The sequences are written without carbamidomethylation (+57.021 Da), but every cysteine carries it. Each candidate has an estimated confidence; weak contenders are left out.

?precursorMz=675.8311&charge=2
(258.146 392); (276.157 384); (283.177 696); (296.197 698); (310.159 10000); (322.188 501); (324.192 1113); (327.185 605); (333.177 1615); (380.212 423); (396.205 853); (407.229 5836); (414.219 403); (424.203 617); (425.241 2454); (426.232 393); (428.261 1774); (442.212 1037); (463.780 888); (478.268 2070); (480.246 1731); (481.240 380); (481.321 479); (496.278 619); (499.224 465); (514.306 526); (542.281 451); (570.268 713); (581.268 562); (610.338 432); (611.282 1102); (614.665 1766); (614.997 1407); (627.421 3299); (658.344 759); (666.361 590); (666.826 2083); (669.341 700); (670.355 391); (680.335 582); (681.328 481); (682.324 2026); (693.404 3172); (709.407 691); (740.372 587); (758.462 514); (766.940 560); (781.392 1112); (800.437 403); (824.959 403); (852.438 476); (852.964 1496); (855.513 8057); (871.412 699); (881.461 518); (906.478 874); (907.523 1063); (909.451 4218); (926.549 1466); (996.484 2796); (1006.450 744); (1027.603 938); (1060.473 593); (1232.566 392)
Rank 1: K(+226.08)SGAVAMFGEK
Conf.: 0.90
Modified residues: biotinylation on K1 | Precursor error: +0.3 ppm | Share of listed intensity explained: 27% | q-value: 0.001 | Protein match: Alanine--tRNA ligase (alaS, Q1D084) | Protein positions: 658-668 | Taxon: Myxococcus xanthus | Neutral mass: 1349.648 Da
Annotated peaks: 276.157 is y2 | 333.177 is y3 | 480.246 is y4 | 611.282 is y5 | 682.324 is y6 | 781.392 is y7 | 852.438 is y8 | 909.451 is y9 | 996.484 is y10 | 442.212 is b2 | 570.268 is b4 | 669.341 is b5 | 740.372 is b6 | 871.412 is b7 | 258.146 is y2-H2O | 424.203 is b2-H2O | 327.185 is a1 | 414.219 is a2 | 666.826 is parent-H2O²⁺

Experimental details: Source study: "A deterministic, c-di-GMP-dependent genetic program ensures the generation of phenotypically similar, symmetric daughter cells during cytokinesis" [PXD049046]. Organism of origin: Myxococcus xanthus. Sample details: material: cells; treatment: biotin 100 µM and cephalexin 35 µg/ml; time: 4 h; medium: 1% CTT liquid medium; extract: streptavidin enrichment of biotinylated proteins, on-bead tryptic digest. Proteolysis: trypsin. Spectra were acquired by HCD fragmentation; the instrument was Orbitrap Exploris 480.